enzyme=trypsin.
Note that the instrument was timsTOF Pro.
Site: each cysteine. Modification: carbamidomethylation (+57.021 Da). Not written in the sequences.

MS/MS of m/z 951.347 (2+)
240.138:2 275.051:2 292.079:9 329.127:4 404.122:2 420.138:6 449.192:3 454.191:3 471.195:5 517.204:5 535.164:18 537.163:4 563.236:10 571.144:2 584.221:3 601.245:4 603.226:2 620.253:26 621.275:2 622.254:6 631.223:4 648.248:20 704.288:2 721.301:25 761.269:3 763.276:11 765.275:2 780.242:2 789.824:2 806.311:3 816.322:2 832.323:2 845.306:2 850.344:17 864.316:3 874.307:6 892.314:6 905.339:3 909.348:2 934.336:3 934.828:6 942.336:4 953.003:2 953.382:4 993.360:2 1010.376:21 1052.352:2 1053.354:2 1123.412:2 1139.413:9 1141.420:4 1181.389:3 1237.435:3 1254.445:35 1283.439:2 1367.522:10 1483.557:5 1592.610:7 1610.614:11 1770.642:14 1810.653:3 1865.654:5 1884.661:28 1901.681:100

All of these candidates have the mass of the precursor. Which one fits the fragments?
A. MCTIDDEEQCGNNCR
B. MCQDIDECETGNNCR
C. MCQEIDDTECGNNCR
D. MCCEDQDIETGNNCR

Option: B; peptide: MCQDIDECETGNNCR. Matching the b and y ions to the spectrum gives 6 for A, 19 for B, 10 for C and 10 for D.

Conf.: very high, 99%
Fragment matches:
292.08,b2
404.12,internal CQD
420.14,b3
449.19,y3
517.20,internal CQDI
535.16,b4
563.24,y4
603.23,y5-NH3
620.25,y5
631.22,b5-NH3
648.25,b5
704.29,y6-NH3
721.30,y6
763.28,b6
832.32,y7-H2O
850.34,y7
864.32,a7
874.31,b7-H2O
892.31,b7
942.34,precursor-H2O++
993.36,y8-NH3
1010.38,y8
1052.35,b8
1053.35,b8 isotope
1139.41,y9
1181.39,b9
1237.44,y10-NH3
1254.45,y10
1367.52,y11
1592.61,y13-H2O
1610.61,y13
1770.64,y14
1901.68,precursor